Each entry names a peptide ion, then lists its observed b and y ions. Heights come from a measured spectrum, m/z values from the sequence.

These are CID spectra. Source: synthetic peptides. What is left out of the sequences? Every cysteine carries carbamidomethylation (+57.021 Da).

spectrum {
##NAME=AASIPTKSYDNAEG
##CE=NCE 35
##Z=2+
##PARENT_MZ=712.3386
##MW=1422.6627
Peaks
230.114/2 = b_3
276.119/3 = y_3
343.198/14 = b_4
390.162/1 = y_4
440.250/1 = b_5
505.189/3 = y_5
541.298/12 = b_6
574.783/6 = b_11^2
597.786/8 = y_11^2
610.301/21 = b_12^2
641.302/8 = y_12^2
668.252/6 = y_6
669.393/4 = b_7
674.823/100 = b_13^2
676.820/2 = y_13^2
755.284/2 = y_7
756.425/4 = b_8
883.379/2 = y_8
919.488/5 = b_9
984.427/2 = y_9
1034.515/6 = b_10
1081.480/89 = y_10
1148.558/6 = b_11
1194.564/1 = y_11
1219.595/23 = b_12
}

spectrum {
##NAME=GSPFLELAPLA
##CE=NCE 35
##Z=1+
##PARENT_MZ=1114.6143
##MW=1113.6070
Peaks
502.266/1 = b_5
613.356/4 = y_6
631.309/4 = b_6
726.440/13 = y_7
744.393/10 = b_7
815.430/100 = b_8
912.483/7 = b_9
970.561/4 = y_9
1025.567/38 = b_10
}

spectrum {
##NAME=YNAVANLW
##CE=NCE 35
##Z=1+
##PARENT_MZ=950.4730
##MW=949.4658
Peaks
349.151/4 = b_3
432.224/4 = y_3
448.219/4 = b_4
503.261/12 = y_4
519.256/7 = b_5
602.330/9 = y_5
633.299/16 = b_6
673.367/9 = y_6
746.383/100 = b_7
}